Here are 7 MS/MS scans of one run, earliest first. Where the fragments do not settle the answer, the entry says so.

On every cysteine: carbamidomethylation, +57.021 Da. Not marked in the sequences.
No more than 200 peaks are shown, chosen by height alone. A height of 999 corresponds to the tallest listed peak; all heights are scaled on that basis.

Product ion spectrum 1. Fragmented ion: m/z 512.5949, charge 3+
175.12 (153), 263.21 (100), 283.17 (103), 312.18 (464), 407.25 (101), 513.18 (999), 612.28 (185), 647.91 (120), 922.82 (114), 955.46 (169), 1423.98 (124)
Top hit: KTGHRETINADHR selected as M+1 0.45; KTGHRETIN[+0.9840]ADHR 0.25
Either deamidation, or the instrument picked a heavier isotope.
Neutral mass: 1534.763 Da (M+1 peak)
Peak identities (best match):
175.12,y1
312.18,y2
612.28,y5
955.46,y8

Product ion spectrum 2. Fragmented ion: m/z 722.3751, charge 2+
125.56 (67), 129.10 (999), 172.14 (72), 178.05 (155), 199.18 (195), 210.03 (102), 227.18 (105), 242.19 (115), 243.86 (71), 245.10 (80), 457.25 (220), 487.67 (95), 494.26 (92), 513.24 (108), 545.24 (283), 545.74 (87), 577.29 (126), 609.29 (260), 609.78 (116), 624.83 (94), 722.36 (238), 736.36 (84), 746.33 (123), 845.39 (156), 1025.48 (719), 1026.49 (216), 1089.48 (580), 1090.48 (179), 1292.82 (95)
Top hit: LLKPM[+15.9949]VCEPGQR 0.90
Calculated monoisotopic mass: 1442.7374 Da | Neutral mass: 1442.736 Da
Peak identities:
199.18,a2
227.18,b2
242.19,internal LK
245.10,internal PM[+15.9949]
457.25,y4
494.26,b8++
513.24,y9-CH4SO++
545.24,y9++
545.74,y9++ isotope
609.29,y10++
746.33,y6
845.39,y7
1025.48,y9-CH4SO
1026.49,y9-CH4SO isotope
1089.48,y9
1090.48,y9 isotope

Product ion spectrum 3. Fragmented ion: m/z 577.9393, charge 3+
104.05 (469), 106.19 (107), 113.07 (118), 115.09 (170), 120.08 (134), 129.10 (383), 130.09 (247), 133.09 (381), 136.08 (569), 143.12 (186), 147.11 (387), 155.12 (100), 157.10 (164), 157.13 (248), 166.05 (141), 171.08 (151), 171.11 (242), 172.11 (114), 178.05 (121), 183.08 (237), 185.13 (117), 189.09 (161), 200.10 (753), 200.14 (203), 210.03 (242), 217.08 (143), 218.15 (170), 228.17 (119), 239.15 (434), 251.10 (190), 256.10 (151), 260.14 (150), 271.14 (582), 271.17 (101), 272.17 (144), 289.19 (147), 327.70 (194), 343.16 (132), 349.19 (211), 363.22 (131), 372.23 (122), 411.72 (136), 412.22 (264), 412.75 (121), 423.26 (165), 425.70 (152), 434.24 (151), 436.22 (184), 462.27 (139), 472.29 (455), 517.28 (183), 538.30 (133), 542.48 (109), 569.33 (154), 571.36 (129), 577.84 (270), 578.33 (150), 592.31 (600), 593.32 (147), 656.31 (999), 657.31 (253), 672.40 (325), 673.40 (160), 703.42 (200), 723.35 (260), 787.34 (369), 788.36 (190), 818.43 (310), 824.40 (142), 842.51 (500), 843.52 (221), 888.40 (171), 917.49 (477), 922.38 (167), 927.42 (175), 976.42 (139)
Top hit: AQALRDTSTMGYM[+15.9949]AAK selected as M+1 0.90
Calculated monoisotopic mass: 1729.8127 Da | Neutral mass: 1730.796 Da (M+1 peak)
Peak identities:
104.05,imm(M)
129.10,y1-H2O
130.09,y1-NH3
136.08,imm(Y)
147.11,y1
172.11,a2
183.08,b2-NH3
200.10,b2
200.14,y2-H2O
218.15,y2
271.14,b3
289.19,y3
372.23,y4-CH4SO
436.22,y4
592.31,y6-CH4SO
593.32,y6-CH4SO isotope
656.31,y6
657.31,y6 isotope
723.35,y7-CH4SO
787.34,y7
888.40,y8

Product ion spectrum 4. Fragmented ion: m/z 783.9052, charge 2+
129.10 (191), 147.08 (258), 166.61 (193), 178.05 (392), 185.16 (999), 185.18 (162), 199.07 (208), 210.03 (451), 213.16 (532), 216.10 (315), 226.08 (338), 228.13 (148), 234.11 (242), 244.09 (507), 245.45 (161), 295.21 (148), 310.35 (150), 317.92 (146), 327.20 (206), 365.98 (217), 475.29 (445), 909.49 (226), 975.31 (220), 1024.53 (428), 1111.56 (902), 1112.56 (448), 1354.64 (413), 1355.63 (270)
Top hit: LVNESN[+0.9840]GTYLSLQK 0.90
Calculated monoisotopic mass: 1565.7937 Da | Neutral mass: 1565.796 Da
Peak identities:
129.10,y1-H2O
185.16,a2
213.16,b2
216.10,internal NE-CO
226.08,internal NE-H2O
244.09,internal NE
327.20,b3
475.29,y4
1024.53,y9
1111.56,y10
1112.56,y10 isotope
1354.64,y12

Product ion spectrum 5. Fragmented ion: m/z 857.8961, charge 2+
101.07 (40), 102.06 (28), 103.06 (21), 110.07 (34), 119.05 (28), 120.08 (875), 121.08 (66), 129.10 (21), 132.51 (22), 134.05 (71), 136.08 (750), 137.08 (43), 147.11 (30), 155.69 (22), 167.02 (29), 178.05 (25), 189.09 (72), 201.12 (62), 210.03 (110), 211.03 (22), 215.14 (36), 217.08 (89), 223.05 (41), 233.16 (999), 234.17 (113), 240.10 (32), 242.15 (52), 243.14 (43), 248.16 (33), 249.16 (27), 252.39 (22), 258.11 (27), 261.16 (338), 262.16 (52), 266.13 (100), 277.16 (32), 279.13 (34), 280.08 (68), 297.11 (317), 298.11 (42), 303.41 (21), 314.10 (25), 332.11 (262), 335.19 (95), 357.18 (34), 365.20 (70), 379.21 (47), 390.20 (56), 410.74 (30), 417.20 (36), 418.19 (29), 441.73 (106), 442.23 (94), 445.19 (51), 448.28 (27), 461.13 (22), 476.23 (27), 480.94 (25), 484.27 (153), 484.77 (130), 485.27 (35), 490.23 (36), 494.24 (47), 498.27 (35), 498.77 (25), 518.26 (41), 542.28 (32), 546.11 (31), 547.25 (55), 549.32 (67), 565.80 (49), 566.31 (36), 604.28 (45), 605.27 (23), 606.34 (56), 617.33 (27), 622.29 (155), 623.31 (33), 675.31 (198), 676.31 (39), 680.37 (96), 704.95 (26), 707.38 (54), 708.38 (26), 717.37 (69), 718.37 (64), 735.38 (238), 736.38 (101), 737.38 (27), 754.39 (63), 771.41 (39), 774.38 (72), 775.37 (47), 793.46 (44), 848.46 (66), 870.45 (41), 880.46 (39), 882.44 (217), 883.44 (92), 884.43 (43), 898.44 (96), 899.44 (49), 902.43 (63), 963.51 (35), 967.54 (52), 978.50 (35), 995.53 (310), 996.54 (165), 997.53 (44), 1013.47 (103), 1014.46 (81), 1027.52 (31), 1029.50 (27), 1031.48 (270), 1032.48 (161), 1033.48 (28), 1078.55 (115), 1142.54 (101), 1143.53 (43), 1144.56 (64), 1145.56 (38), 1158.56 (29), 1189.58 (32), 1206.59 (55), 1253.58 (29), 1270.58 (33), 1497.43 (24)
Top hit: SEDLQDM[+15.9949]SLMTLSTK 0.90
Calculated monoisotopic mass: 1713.7801 Da | Neutral mass: 1713.778 Da
Peak identities:
101.07,imm(Q)
102.06,imm(E)
129.10,y1-H2O
147.11,y1
189.09,a2
217.08,b2
248.16,y2
314.10,b3-H2O
332.11,b3
335.19,y3
417.20,a4
445.19,b4
448.28,y4
549.32,y5
680.37,y6
793.46,y7
880.46,y8
1027.52,y9
1078.55,y10-CH4SO
1142.54,y10
1253.58,y11-NH3
1270.58,y11

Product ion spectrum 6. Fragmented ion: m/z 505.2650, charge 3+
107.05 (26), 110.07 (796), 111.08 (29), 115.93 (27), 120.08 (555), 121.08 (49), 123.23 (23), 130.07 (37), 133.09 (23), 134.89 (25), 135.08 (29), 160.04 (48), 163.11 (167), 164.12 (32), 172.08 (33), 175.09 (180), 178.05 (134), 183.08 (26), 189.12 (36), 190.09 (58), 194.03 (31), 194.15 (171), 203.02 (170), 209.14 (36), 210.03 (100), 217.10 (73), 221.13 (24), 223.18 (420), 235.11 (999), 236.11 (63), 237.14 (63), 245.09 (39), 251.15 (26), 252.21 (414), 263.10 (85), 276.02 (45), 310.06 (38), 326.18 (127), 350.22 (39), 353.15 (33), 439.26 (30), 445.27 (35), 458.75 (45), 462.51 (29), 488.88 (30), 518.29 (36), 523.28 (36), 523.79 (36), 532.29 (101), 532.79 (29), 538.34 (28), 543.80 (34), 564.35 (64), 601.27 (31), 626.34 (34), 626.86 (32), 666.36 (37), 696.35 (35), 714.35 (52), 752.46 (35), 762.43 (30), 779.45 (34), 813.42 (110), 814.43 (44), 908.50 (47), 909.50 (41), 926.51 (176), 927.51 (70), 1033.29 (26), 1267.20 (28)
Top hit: DFFTNHTLVLHVA 0.85
Calculated monoisotopic mass: 1512.7725 Da | Neutral mass: 1512.773 Da
Peak identities:
110.07,imm(H)
111.08,imm(H) isotope
120.08,imm(F)
121.08,imm(F) isotope
189.12,y2
209.14,internal HV-CO
235.11,a2
236.11,a2 isotope
237.14,internal HV
245.09,b2-H2O
263.10,b2
326.18,y3
350.22,internal VLH
439.26,y4
445.27,y8++
538.34,y5
543.80,y10-H2O++
626.34,y11++
752.46,y7

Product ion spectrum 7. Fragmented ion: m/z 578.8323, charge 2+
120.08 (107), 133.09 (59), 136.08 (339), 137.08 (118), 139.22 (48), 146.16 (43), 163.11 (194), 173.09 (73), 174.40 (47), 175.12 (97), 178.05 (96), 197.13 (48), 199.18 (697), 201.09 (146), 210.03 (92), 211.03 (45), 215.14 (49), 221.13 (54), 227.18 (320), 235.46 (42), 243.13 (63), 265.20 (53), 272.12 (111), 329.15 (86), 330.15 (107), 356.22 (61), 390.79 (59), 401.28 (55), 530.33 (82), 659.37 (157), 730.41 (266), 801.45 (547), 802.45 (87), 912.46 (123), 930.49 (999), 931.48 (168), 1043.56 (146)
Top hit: LLEAAEELLR 0.99
Calculated monoisotopic mass: 1155.6499 Da | Neutral mass: 1155.650 Da
Peak identities:
173.09,internal EA-CO
175.12,y1
199.18,a2
201.09,internal EA
215.14,internal LE-CO
227.18,b2
243.13,internal LE
272.12,internal EAA
356.22,b3
401.28,y3
530.33,y4
659.37,y5
730.41,y6
801.45,y7
802.45,y7 isotope
930.49,y8
1043.56,y9

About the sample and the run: Peptides were produced with trypsin as the protease. Tandem mass spectra were obtained on Q Exactive by means of HCD fragmentation.